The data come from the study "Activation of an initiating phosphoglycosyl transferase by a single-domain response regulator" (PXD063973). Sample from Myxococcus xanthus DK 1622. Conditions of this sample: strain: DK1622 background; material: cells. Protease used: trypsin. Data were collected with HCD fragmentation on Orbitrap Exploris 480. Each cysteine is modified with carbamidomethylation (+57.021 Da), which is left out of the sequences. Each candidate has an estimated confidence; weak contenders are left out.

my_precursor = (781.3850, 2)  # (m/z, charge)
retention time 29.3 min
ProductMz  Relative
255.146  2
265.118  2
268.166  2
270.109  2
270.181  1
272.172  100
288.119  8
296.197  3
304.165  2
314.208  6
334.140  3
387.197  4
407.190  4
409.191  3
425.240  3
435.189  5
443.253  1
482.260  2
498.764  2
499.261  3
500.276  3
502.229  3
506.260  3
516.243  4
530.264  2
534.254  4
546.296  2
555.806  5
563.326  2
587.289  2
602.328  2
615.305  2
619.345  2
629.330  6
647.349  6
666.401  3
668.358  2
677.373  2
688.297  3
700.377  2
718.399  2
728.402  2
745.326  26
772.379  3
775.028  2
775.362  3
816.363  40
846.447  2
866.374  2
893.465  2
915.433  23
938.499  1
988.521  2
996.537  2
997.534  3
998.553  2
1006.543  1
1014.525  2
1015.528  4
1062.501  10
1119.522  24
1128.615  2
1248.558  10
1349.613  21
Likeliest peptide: LVTEGFVAGWDDPR
Match probability: 0.99
Other possibilities: n/a
Modified residues: none
Chemical formula: C71H104N18O22
Calculated mass: 1560.7573 Da
Mass error: -1.2 ppm
Matched intensity: 76%
Backbone bonds with an ion: 10 of 13
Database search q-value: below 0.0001
Protein: Glutamine--tRNA ligase (glnS, Q1D9U0)
Location: 279-292
Species: Myxococcus xanthus
Neutral mass: 1560.755 Da
Order taken from the database: L1-V2, G9-W10, P13-R14
Ion assignments: y2 = 272.17, y7 = 816.36, y6 = 745.33, y10 = 1119.52, y8 = 915.43, y12 = 1349.61, y11 = 1248.56, y9 = 1062.50, internal TEG = 288.12, b3 = 314.21, b6-H2O = 629.33, internal TEGF = 435.19, y3 = 387.20, b3-H2O = 296.20, b4-H2O = 425.24, internal EGF = 334.14, parent-H2O++ = 772.38, b5 = 500.28, y4 = 502.23, internal GFV = 304.17, y2-NH3 = 255.15, b7-H2O = 728.40, b5-H2O = 482.26, internal TEG-H2O = 270.11, b4 = 443.25